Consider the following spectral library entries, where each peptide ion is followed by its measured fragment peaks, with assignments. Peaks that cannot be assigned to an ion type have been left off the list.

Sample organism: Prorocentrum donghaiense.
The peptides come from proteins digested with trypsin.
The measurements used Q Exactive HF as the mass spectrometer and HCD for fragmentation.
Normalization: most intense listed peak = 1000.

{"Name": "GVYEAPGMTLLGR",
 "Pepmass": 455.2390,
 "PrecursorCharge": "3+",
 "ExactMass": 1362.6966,
 "mz": [102.055, 104.053, 112.087, 127.086, 129.102, 136.076, 141.102, 155.081, 157.097, 158.092, 169.097, 175.119, 187.143, 197.128, 215.114, 215.138, 226.118, 232.140, 265.118, 286.122, 293.113, 320.160, 328.197, 345.224, 364.148, 387.167, 422.740, 458.308, 520.239, 559.356, 690.397, 729.407, 747.419, 826.457, 844.467, 915.499],
 "abundance": [28, 294, 17, 47, 1000, 925, 70, 161, 166, 86, 51, 244, 195, 17, 85, 91, 28, 284, 246, 64, 329, 55, 49, 504, 108, 23, 15, 260, 47, 312, 50, 101, 164, 71, 170, 60],
 "assignment": ["immonium E", "immonium M", "immonium R-NH3", "internal PG-CO", "a2", "immonium Y", "internal AP-CO", "internal PG", "b2", "y1-NH3", "internal AP", "y1", "internal TL-CO", "internal TL-H2O", "y2-NH3", "internal TL", "internal APG", "y2", "internal YE-CO", "internal PGM", "internal YE", "b3", "y3-NH3", "y3", "internal YEA", "internal PGMT", "y8++", "y4", "b5", "y5", "y6", "y7-H2O", "y7", "y8-H2O", "y8", "y9"]}
Conf.: high

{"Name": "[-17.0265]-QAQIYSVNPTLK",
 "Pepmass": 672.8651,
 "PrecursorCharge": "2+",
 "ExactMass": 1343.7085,
 "mz": [101.071, 129.103, 130.086, 136.075, 147.112, 155.081, 183.076, 200.103, 212.103, 242.187, 251.101, 260.198, 283.141, 311.134, 396.223, 424.219, 458.296, 572.338, 758.441, 921.501],
 "abundance": [184, 130, 75, 161, 120, 18, 102, 72, 18, 16, 20, 22, 75, 1000, 158, 124, 238, 86, 193, 282],
 "assignment": ["immonium Q", "y1-H2O", "y1-NH3", "immonium Y", "y1", "a2", "b2", "internal AQ", "internal NP", "y2-H2O", "internal YS", "y2", "a3", "b3", "a4", "b4", "y4", "y5", "y7", "y8"]}
Conf.: fairly high

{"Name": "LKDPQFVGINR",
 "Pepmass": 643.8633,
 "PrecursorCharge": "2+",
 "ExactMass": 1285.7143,
 "mz": [101.071, 101.108, 120.080, 175.119, 225.157, 242.185, 289.161, 339.202, 357.212, 373.185, 459.267, 465.760, 488.212, 558.331, 705.399, 816.428, 833.458, 913.492, 930.515, 1045.545],
 "abundance": [186, 29, 46, 156, 32, 278, 31, 53, 326, 81, 222, 30, 28, 119, 256, 40, 44, 33, 1000, 335],
 "assignment": ["immonium Q", "immonium K", "immonium F", "y1", "b2-NH3", "b2", "y2", "b3-H2O", "b3", "internal PQF", "y4", "y8++", "internal DPQF", "y5", "y6", "y7-NH3", "y7", "y8-NH3", "y8", "y9"]}
Conf.: high

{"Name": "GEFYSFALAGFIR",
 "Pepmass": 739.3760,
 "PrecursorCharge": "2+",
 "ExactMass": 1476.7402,
 "mz": [102.055, 120.081, 136.075, 158.092, 159.076, 175.119, 185.129, 187.071, 205.097, 207.113, 219.113, 223.107, 233.092, 235.107, 249.123, 251.102, 271.176, 276.134, 277.117, 283.143, 288.202, 306.144, 311.138, 316.127, 318.181, 332.196, 334.139, 380.159, 389.218, 398.170, 418.244, 419.229, 435.270, 469.208, 475.267, 492.292, 497.201, 546.303, 563.329, 566.222, 584.233, 659.388, 676.414, 747.450, 894.518, 963.540, 964.529, 981.550, 1126.607, 1144.612, 1291.676],
 "abundance": [18, 1000, 241, 19, 105, 187, 14, 322, 19, 22, 22, 22, 12, 32, 13, 43, 51, 29, 48, 232, 51, 67, 62, 27, 11, 12, 270, 59, 22, 50, 16, 16, 45, 38, 25, 260, 11, 22, 309, 10, 11, 14, 263, 369, 304, 20, 13, 562, 15, 200, 41],
 "assignment": ["immonium E", "immonium F", "immonium Y", "y1-NH3", "a2", "y1", "internal AL", "b2", "internal GF", "internal SF-CO", "internal FA", "internal YS-CO", "internal YS-H2O", "internal SF", "internal EF-CO", "internal YS", "y2-NH3", "internal AGF", "internal EF", "internal FY-CO", "y2", "a3", "internal FY", "b3-H2O", "internal GFI", "internal FAL", "b3", "internal FYS-H2O", "internal LAGF", "internal FYS", "y3-NH3", "internal SFAL", "y3", "a4", "y4-NH3", "y4", "b4", "y5-NH3", "y5", "b5-H2O", "b5", "y6-NH3", "y6", "y7", "y8", "y9-H2O", "y9-NH3", "y9", "y10-H2O", "y10", "y11"]}
Conf.: high

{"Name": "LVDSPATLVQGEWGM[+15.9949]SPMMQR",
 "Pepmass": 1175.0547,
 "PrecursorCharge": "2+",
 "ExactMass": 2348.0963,
 "mz": [101.071, 159.091, 175.119, 185.164, 213.159, 252.134, 256.129, 270.144, 303.177, 328.185, 357.176, 371.155, 383.229, 397.207, 415.219, 434.217, 482.298, 583.303, 610.351, 645.290, 662.309, 666.342, 684.355, 749.343, 779.428, 797.438, 878.492, 889.403, 896.367, 953.396, 1121.460, 1139.480, 1204.525, 1261.545, 1268.511, 1325.546, 1389.602, 1436.583, 1453.599, 1488.673, 1552.663, 1601.747, 1665.735, 1702.798, 1766.788],
 "abundance": [189, 333, 710, 704, 572, 615, 189, 690, 409, 340, 159, 239, 615, 154, 357, 345, 491, 203, 227, 137, 993, 520, 481, 468, 401, 427, 161, 487, 173, 662, 136, 616, 140, 812, 201, 1000, 698, 286, 913, 585, 653, 170, 198, 150, 148],
 "assignment": ["immonium Q", "immonium W", "y1", "a2", "b2", "internal PAT-H2O", "internal SPA", "internal PAT", "y2", "b3", "internal SPAT", "internal DSPA", "internal PATL", "b4-H2O", "b4", "y3", "internal PATLV", "b6", "internal PATLVQ", "y5-NH3", "y5", "b7-H2O", "b7", "y6", "b8-H2O", "b8", "b9-H2O", "y8-CH4SO", "y7", "y8", "y9-H2O", "y9", "y10-CH4SO", "y11-CH4SO", "y10", "y11", "y12-CH4SO", "y12-NH3", "y12", "y13-CH4SO", "y13", "y14-CH4SO", "y14", "y15-CH4SO", "y15"]}
Conf.: high